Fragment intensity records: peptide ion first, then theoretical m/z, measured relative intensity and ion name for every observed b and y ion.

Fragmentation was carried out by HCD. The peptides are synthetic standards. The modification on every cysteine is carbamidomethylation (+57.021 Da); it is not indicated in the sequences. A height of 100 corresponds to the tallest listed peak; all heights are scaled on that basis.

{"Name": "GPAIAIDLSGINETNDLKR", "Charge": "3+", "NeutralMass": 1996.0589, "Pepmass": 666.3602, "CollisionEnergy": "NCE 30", "mz": [155.0815,175.1190,226.1186,339.2027,410.2398,416.2980,495.2542,580.3069,623.8229,645.3679,680.3650,737.8784,746.4155,794.4205,829.9390,875.4581,886.4811,921.9996,989.5010,1159.6066,1246.6385], "intensity": [41,17,94,16,16,11,12,15,25,11,17,40,15,54,100,14,24,16,45,21,22], "label": ["b2","y1","b3","b4","b5","y3","y8²⁺","y10²⁺","y11²⁺","y5","y12²⁺","y13²⁺","y6","y14²⁺","y15²⁺","y7","y16²⁺","y17²⁺","y8","y10","y11"]}

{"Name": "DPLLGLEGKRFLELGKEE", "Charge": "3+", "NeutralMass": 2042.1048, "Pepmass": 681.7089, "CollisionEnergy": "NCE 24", "mz": [148.0604,213.0870,277.1030,326.1711,439.2551,462.2195,496.2766,540.3140,575.3035,609.3607,653.3617,670.3903,704.3461,717.8830,774.4250,791.4536,802.9358,859.4778,884.0118,916.0198,948.5331], "intensity": [8,6,3,35,16,3,5,2,2,2,11,3,2,11,10,2,100,46,16,14,4], "label": ["y1","b2","y2","b3","b4","y4","b5","b10²⁺","y5","b6","y11²⁺","b12²⁺","y6","y12²⁺","y13²⁺","b14²⁺","y14²⁺","y15²⁺","b16²⁺","y16²⁺","b17²⁺"]}

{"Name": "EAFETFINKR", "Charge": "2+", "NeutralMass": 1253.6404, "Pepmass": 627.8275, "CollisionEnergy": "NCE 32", "mz": [175.1190,201.0870,303.2139,339.2083,348.1554,389.7321,417.2568,454.2534,477.1980,527.7877,530.3409,563.3062,578.2457,677.4093,725.3141,778.4570,838.3981,907.4996,1054.5680,1125.6051], "intensity": [22,36,7,4,13,15,29,11,4,34,40,13,2,59,1,100,1,64,28,2], "label": ["y1","b2","y2","y5²⁺","b3","y6²⁺","y3","y7²⁺","b4","y8²⁺","y4","y9²⁺","b5","y5","b6","y6","b7","y7","y8","y9"]}

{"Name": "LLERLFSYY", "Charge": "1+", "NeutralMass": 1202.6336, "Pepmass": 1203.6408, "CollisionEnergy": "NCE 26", "mz": [512.3191,625.4032,772.4716,848.4301,859.5036,977.4727,1022.5670], "intensity": [42,20,13,100,19,8,99], "label": ["b4","b5","b6","y6","b7","y7","b8"]}

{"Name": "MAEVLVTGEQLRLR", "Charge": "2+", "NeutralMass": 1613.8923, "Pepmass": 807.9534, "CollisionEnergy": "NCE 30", "mz": [175.1190,203.0849,288.2030,332.1275,431.1959,486.7829,536.3171,544.2800,592.8591,642.3933,643.3484,685.4468,706.9146,742.4332,871.5108,972.5585,1071.6270,1184.7109,1327.7039,1412.8220,1440.7880], "intensity": [66,27,19,100,65,6,14,52,20,86,20,24,27,15,22,63,46,23,14,7,25], "label": ["y1","b2","y2","b3","b4","y8²⁺","y9²⁺","b5","y10²⁺","y11²⁺","b6","y5","y12²⁺","y13²⁺","y7","y8","y9","y10","b12","y12","b13"]}

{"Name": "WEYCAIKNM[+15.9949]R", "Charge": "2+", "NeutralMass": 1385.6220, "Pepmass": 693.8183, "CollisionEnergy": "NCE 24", "mz": [175.1190,316.1292,436.1973,454.7257,479.1925,536.2573,564.2922,600.7786,639.2231,677.3763,710.2603,748.4134,823.3444,908.4441,1071.5074], "intensity": [3,38,15,11,12,100,31,25,3,14,11,20,9,25,35], "label": ["y1","b2","y3","y7²⁺","b3","y8²⁺","y4","y9²⁺","b4","y5","b5","y6","b6","y7","y8"]}

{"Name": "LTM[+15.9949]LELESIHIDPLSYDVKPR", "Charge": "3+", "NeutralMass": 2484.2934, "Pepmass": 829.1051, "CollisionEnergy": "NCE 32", "mz": [175.1190,215.1390,272.1717,362.1744,389.2163,400.2667,432.7323,475.2585,499.3351,537.8007,592.3050,604.3011,614.3621,706.3605,717.3851,720.3857,776.9277,777.4254,811.4289,820.4437,846.4277,864.4574,884.9650,941.5071,977.5414,1006.0284,1062.5704,1074.5942,1136.0881,1186.6119,1189.6212,1302.7052,1411.7137,1439.7642,1639.8802], "intensity": [8,23,17,32,3,8,3,7,39,13,4,9,11,2,3,37,9,19,3,16,4,25,19,37,6,42,51,100,17,4,54,26,3,18,4], "label": ["y1","b2","y2","b3","y6²⁺","y3","y7²⁺","b4","y4","y9²⁺","b10²⁺","b5","y5","b12²⁺","b6","y12²⁺","y13²⁺","y6","b14²⁺","y14²⁺","b7","y7","y15²⁺","y16²⁺","y8","y17²⁺","y18²⁺","y9","y19²⁺","y20²⁺","y10","y11","b12","y12","y14"]}